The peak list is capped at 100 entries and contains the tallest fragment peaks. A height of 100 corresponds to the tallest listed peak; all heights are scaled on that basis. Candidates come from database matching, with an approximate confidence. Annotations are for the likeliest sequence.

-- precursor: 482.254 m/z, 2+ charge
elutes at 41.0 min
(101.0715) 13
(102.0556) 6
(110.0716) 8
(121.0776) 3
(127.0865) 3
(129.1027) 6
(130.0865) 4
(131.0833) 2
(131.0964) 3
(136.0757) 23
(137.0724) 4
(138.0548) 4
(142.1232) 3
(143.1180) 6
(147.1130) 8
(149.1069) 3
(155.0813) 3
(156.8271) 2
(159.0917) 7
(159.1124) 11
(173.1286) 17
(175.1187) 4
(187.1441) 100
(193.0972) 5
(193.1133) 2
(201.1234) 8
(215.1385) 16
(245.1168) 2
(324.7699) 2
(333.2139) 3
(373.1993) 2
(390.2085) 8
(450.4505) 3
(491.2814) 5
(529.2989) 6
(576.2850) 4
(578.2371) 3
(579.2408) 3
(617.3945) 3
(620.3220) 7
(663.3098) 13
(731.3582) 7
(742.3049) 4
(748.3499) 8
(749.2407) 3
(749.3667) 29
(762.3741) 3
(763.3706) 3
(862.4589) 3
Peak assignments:
147.1130: y1 +K
333.2139: y3 +SV
491.2814: y5 +GT
620.3220: y6 +E
749.3667: y7 +E
862.4589: y8 +L
215.1385: b2 +TL
129.1027: y1-H2O
130.0865: y1-NH3
731.3582: y7-H2O
187.1441: a2
102.0556: immonium E
Putative peptide: TLEEGTSVK
Assignment confidence: 99%
Could also be: n/a
PTMs: none | Explained intensity: 49% | Cleavages seen: 6 of 8 | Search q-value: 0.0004 | From protein: Uncharacterized protein (LOC112275094, A9TGI6) | Protein's organism: Physcomitrium patens | Neutral mass: 962.493 Da | Order taken from the database: G5-T6, S7-V8

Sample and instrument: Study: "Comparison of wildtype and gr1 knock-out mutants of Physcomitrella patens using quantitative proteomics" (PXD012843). Sample organism: Physcomitrium patens. Recorded for this sample: material: protonema; treatment: high light; time: 1 h; mixed genotypes: wild type background (plastid roGFP2 sensor line) and gr1 knockout. Digested with trypsin. These are HCD spectra acquired on Q Exactive.